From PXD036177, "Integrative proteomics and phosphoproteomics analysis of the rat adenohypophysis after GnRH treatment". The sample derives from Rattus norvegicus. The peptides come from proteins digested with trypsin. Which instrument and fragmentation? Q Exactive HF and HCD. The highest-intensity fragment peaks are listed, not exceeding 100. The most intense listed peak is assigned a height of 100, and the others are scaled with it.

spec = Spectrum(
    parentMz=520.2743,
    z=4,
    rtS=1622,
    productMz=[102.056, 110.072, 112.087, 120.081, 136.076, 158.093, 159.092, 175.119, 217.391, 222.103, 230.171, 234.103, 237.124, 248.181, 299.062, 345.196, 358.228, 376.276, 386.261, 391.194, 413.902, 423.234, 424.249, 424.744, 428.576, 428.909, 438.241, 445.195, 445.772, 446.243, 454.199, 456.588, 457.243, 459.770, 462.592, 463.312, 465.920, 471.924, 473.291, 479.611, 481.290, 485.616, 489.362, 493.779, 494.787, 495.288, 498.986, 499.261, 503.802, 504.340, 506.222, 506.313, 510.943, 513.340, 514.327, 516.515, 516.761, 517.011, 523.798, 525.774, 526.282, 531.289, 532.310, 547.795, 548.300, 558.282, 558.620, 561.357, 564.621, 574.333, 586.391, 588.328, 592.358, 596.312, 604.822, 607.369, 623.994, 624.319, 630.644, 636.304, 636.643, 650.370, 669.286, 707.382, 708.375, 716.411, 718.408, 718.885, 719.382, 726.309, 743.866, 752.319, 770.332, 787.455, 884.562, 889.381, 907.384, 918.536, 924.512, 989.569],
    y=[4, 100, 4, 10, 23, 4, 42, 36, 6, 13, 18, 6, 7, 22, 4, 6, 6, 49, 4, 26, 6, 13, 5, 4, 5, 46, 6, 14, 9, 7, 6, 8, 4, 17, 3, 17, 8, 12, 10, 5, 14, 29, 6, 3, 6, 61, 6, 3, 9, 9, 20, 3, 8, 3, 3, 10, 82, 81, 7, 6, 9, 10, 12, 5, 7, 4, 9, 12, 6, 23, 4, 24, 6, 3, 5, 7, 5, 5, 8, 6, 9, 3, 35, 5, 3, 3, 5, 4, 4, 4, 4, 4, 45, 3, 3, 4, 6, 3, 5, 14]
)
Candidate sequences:
* [TMT6plex]-GVSLSNHHFYDESK[TMT6plex] (fairly confident)
Modified residues: a TMT 6/10/11-plex tag on the N-terminus and a TMT 6/10/11-plex tag on K14
Calculated monoisotopic mass: 2077.0634 Da
Precursor mass error: +2.2 ppm
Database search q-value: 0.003
Neutral mass: 2077.068 Da
Order not fixed by the main ion series: G1-V2, L4-N6
Fragment matches: 102.056 -> E immonium | 110.072 -> H immonium | 120.081 -> F immonium | 136.076 -> Y immonium | 230.171 -> tag ion | 376.276 -> y1+ | 386.261 -> b2+ | 463.312 -> y2+ | 473.291 -> b3+ | 531.289 -> b8++ | 574.333 -> y3-H2O+ | 592.358 -> y3+ | 596.312 -> b9-NH3++ | 604.822 -> b9++ | 707.382 -> y4+ | 743.866 -> b11++ | 787.455 -> b6+ | 924.512 -> b7+